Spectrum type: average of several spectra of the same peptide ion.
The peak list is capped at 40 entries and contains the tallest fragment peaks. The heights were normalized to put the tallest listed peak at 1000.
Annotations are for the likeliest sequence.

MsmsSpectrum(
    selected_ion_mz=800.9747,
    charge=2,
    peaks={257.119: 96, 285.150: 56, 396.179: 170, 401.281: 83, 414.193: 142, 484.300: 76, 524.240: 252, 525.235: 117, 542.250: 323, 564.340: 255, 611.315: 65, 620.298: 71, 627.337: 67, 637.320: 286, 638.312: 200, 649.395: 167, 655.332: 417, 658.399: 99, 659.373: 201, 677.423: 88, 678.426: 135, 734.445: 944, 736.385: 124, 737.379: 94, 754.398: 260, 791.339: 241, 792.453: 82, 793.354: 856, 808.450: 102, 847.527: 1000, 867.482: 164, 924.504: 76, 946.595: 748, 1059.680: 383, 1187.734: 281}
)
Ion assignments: y3 +IIR at 401.281 | y4 +Y at 564.340 | y5 +L at 677.423 | y6 +G at 734.445 | y7 +L at 847.527 | y8 +V at 946.595 | y9 +L at 1059.680 | y10 +Q at 1187.734 | y11++ +Q at 658.399 | b4 at 414.193 | b5 +Q at 542.250 | b6 +L at 655.332 | b7 +V at 754.398 | b8 +L at 867.482 | b9 +G at 924.504 | b4-H2O at 396.179 | b5-H2O at 524.240 | b6-H2O at 637.320 | b6-NH3 at 638.312 | b7-H2O at 736.385 | b7-NH3 at 737.379 | a6 at 627.337 | p-NH3++ at 792.453 | internal-QQ at 257.119 | internal-GVQ at 285.150 | b5-H2O M+1 at 525.235
Sequence: EGVQQLVLGLYIIR (0.99)
Modified residues: none; Elemental formula: C74H125N19O20; Monoisotopic mass: 1599.9348 Da; Intensity explained: 78%

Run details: Taxon: Zea mays. Frag. method: CID.